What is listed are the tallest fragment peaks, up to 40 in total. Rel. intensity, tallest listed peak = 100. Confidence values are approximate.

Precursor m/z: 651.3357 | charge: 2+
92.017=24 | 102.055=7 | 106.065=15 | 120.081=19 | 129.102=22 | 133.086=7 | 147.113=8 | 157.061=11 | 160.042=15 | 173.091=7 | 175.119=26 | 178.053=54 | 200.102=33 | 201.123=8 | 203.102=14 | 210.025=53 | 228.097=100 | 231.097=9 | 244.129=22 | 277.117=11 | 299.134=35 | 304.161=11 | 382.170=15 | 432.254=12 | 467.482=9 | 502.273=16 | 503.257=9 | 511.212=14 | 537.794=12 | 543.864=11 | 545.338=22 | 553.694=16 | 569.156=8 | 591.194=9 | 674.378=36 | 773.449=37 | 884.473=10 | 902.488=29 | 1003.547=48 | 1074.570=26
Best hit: (fo)-AGAATEVELKER
Confidence: 0.90
Alternative assignments: -
Mods: formylation on the N-terminus
Calculated monoisotopic mass: 1300.6623 Da
Matched intensity: 65%
Residues the ladder does not order: A1-G2
Identified fragments: Imm-E = 102.055, b2 = 157.061, AT internal = 173.091, y1 = 175.119, a3 = 200.102, TE-CO internal = 203.102, b3 = 228.097, TE internal = 231.097, AAT internal = 244.129, b4 = 299.134, y2 = 304.161, b5-H2O = 382.170, y3 = 432.254, y8^2 = 502.273, b6-H2O = 511.212, y9^2 = 537.794, y4 = 545.338, y5 = 674.378, y6 = 773.449, y7-H2O = 884.473, y7 = 902.488, y8 = 1003.547, y9 = 1074.570

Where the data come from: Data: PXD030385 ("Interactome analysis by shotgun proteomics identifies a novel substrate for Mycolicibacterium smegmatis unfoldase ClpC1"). Taxon: Mycolicibacterium smegmatis MC2 155. The sample: strain: MC2155; treatment: anti-FLAG co-immunoprecipitation. Proteins were digested with trypsin. MS instrument: Q Exactive.